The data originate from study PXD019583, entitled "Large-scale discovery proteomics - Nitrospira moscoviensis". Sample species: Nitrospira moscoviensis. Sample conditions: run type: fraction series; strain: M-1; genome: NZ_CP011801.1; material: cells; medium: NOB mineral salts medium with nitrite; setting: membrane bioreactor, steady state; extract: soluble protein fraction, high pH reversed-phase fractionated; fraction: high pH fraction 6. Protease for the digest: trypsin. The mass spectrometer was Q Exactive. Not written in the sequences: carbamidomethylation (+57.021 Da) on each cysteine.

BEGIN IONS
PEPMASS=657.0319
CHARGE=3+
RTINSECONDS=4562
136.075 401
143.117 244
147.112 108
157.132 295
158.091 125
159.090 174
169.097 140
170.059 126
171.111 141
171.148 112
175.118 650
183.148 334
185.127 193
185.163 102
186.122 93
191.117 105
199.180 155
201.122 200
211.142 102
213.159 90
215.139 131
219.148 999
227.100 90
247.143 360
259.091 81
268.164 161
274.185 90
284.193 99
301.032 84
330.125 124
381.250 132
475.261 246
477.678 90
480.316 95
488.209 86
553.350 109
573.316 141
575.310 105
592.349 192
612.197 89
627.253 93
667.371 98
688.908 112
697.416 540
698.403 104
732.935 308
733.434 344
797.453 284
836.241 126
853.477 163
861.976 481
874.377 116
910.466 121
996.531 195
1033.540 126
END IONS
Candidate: FVEEAPIGLVILDNQRR
P(correct): 0.90
Elemental formula: C88H145N25O26; Precursor error: -2.7 ppm; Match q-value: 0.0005; Protein: histidine kinase (NITMOv2_0513, A0A0K2G7X2); Position in protein: 573-589; Taxon: Nitrospira moscoviensis; Neutral mass: 1968.074 Da; Order not fixed by the main ion series: F1-V2, P6-I7, G8-D13, N14-R16
Labelled peaks: a2 = 219.148; y1 = 175.118; y12²⁺ = 697.416; y15²⁺ = 861.976; b2 = 247.143; y13²⁺ isotope = 733.434; PI-CO internal = 183.148; y13²⁺ = 732.935; y14²⁺ = 797.453; IG-CO internal = 143.117; y10²⁺ = 592.349; PIG internal = 268.164; y4 = 573.316; IG internal = 171.111; AP internal = 169.097; PIGL internal = 381.250; y1-NH3 = 158.091; EEA internal = 330.125; y12-NH3²⁺ = 688.908; PI internal = 211.142; LV-CO internal = 185.163; PIGLV internal = 480.316; LV internal = 213.159; EE internal = 259.091